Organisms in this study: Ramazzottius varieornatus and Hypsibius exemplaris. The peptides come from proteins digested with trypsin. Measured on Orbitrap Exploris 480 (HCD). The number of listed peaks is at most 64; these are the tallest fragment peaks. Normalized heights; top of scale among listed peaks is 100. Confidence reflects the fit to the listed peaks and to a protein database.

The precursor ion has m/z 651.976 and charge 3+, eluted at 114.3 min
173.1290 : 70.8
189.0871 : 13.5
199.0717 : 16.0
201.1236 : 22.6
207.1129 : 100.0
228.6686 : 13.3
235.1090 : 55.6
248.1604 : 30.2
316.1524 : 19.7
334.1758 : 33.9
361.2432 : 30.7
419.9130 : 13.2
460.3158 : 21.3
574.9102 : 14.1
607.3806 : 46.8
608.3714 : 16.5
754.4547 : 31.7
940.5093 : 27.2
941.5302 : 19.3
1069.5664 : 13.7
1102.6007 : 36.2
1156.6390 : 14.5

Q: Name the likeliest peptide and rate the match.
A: SFVYDGESEDAFFVLTK - 0.99

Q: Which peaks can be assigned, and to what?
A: 207.1129 = a2, 235.1090 = b2, 607.3806 = y5, 334.1758 = b3, 754.4547 = y6, 361.2432 = y3, 248.1604 = y2, 940.5093 = y8, 460.3158 = y4, 1069.5664 = y9

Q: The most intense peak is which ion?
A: Identity of m/z 207.1129: a2 - the first 2 residues (SF), charge 1+, minus CO.

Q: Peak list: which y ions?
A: y2, y3, y4, y5, y6, y8 and y9.

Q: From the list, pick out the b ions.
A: b2 and b3.